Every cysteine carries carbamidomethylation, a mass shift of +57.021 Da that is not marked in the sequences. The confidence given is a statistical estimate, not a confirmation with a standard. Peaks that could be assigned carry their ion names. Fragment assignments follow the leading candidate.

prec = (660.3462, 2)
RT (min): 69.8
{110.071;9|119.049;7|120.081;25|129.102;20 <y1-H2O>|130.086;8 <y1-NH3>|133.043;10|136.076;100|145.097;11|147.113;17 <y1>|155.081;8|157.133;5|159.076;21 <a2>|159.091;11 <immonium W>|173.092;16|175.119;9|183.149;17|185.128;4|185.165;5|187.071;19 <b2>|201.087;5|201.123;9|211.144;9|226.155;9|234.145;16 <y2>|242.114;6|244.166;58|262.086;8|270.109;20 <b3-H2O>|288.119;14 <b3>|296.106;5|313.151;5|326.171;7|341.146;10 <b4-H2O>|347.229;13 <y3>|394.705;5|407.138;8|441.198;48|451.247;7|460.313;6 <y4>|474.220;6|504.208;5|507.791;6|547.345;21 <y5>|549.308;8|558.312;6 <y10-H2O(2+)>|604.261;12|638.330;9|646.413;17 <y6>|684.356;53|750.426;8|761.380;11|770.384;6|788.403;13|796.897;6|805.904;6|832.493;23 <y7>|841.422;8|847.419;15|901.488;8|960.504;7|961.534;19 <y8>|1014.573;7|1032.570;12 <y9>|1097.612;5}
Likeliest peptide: DATAEWVSIISK (prob. 99%)
Formula: C59H94N14O20; Calculated mass: 1318.6769 Da; Matched intensity: 31%; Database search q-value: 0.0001; Protein's organism: Dehalobacter restrictus
Probably co-isolated: KRPGFSDILTCYTAALYPIDDPK/4 at m/z 661.09, with y2 244.166, y4 474.220, y6 684.356, b7 788.403, y7 847.419, b8 901.488, y8 960.504, b9 1014.573

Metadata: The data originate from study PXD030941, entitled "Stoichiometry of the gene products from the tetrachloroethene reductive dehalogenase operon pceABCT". Sample source (organism): Dehalobacter restrictus. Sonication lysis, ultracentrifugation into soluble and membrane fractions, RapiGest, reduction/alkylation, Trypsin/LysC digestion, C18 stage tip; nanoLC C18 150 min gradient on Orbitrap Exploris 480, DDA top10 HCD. Proteolysis: trypsin. The spectra come from Orbitrap Exploris 480, and fragmentation was by HCD.